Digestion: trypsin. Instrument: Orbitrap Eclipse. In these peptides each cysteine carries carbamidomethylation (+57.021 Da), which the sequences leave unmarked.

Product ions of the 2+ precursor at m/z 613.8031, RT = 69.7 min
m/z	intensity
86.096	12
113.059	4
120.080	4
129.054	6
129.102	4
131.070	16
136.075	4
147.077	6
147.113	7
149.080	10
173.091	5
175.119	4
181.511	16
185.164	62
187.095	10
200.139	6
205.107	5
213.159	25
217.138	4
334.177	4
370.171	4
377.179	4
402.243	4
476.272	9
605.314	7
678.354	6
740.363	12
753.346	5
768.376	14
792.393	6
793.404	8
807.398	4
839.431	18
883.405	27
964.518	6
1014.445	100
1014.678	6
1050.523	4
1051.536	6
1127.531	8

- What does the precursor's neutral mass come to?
  By the relation M = (m/z − 1.00728) × 2, M is 1225.592 Da.

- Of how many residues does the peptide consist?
  Residues: 10.

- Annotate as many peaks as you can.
  1014.445 -> y8+ | 185.164 -> a2+ | 883.405 -> y7+ | 213.159 -> b2+ | 768.376 -> y6+ | 86.096 -> imm. L/I | 476.272 -> y4+ | 1127.531 -> y9+ | 605.314 -> y5+ | 147.113 -> y1+ | 129.102 -> y1-H2O+ | 136.075 -> imm. Y

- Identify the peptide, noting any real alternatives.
  VIMDYESLEK
ID confidence: near certain

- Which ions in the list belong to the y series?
  y1, y4, y5, y6, y7, y8 and y9.

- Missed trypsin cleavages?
  No, none.

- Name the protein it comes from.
  Purine nucleoside phosphorylase (PNP, P00491), residues 245 to 254.